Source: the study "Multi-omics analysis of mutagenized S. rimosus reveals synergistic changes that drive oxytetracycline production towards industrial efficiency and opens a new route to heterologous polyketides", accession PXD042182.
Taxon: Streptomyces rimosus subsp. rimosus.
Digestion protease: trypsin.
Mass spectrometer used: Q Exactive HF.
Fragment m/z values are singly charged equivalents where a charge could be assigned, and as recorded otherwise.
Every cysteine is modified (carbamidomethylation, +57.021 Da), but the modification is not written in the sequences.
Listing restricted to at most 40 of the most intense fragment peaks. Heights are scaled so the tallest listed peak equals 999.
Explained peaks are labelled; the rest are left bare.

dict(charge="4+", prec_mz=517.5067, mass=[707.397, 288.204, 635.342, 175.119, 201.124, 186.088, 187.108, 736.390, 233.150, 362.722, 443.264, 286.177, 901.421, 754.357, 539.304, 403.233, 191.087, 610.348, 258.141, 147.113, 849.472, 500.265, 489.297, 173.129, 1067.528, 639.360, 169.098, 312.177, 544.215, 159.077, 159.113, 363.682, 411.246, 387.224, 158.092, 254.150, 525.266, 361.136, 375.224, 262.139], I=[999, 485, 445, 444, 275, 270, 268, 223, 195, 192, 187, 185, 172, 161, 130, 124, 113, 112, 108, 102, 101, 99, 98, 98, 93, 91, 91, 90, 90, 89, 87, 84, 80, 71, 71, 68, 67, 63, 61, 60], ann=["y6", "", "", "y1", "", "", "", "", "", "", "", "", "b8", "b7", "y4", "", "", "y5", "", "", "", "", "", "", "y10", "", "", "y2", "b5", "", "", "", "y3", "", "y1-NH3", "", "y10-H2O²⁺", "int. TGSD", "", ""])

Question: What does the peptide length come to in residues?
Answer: Its length is 19 residues.

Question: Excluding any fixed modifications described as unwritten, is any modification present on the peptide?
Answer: Modifications to report: none.

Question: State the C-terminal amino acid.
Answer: Arginine (R)

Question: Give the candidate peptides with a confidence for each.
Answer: GYGHEPLFVTGSDPAQVHR
Chance of being right: 99%

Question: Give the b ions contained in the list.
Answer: b5, b7 and b8.

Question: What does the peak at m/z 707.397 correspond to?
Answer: mz=707.397; ion=y6; description=the last 6 residues (PAQVHR), charge 1+

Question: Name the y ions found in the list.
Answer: y1, y2, y3, y4, y5, y6 and y10.